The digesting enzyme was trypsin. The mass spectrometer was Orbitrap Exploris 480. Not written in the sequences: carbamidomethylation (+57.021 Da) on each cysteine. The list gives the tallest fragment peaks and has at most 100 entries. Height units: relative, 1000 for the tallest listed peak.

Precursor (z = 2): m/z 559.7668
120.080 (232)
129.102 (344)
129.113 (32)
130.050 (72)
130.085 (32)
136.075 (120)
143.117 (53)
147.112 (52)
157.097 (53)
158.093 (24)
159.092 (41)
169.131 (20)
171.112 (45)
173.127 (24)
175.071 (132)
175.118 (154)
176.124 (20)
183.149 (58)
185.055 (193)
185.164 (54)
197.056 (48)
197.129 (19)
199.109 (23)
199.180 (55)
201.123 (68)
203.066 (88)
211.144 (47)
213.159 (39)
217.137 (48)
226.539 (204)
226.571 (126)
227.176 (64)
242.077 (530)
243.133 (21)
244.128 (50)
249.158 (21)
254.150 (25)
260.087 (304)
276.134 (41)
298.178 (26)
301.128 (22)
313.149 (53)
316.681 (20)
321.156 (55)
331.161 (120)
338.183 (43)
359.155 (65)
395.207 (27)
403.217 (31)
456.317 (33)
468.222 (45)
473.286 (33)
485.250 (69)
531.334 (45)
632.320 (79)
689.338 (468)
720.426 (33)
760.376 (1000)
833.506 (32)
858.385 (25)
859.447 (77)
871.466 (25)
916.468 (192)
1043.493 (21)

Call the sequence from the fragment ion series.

The precursor is at m/z 559.7668, its charge is 2+, and its neutral mass is 1117.519 Da.

The y ions, taken from the C-terminus, build up from water plus a proton (19.018):
y1 175.118: +156.100 = R
y2 338.183: +163.065 = Y
y3 485.250: +147.067 = F
y4 632.320: +147.070 = F
y5 689.338: +57.018 = G
y6 760.376: +71.038 = A
y7 859.447: +99.071 = V
y8 916.468: +57.021 = G
Last y ion to MH+: 202.06 = a gap that could be A + M, or D + S

b-ion series, N-terminus onward, starting at 1.007 (a proton):
b2 203.066: +202.059 = a gap that could be A + M, or D + S
b3 260.087: +57.021 = G
b4 359.155: +99.068 = V

Putting the steps together: {202.059}GVAGFFYR. This is not a full sequence.

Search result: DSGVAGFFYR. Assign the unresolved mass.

DS accounts for the 202.059 gap (calc. 202.059).
Peptide mass: 1117.519 Da (calculated).

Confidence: 99%
Fragment matches: {"120.080": "imm(F)", "129.102": "internal GV-CO", "129.113": "imm(R)", "136.075": "imm(Y)", "143.117": "internal VA-CO", "157.097": "internal GV", "158.093": "y1-NH3", "171.112": "internal VA", "175.071": "a2", "175.118": "y1", "185.055": "b2-H2O", "203.066": "b2", "242.077": "b3-H2O", "244.128": "internal SGV", "260.087": "b3", "276.134": "internal AGF", "321.156": "y2-NH3", "331.161": "a4", "338.183": "y2", "359.155": "b4", "468.222": "y3-NH3", "485.250": "y3", "632.320": "y4", "689.338": "y5", "760.376": "y6", "859.447": "y7", "916.468": "y8"}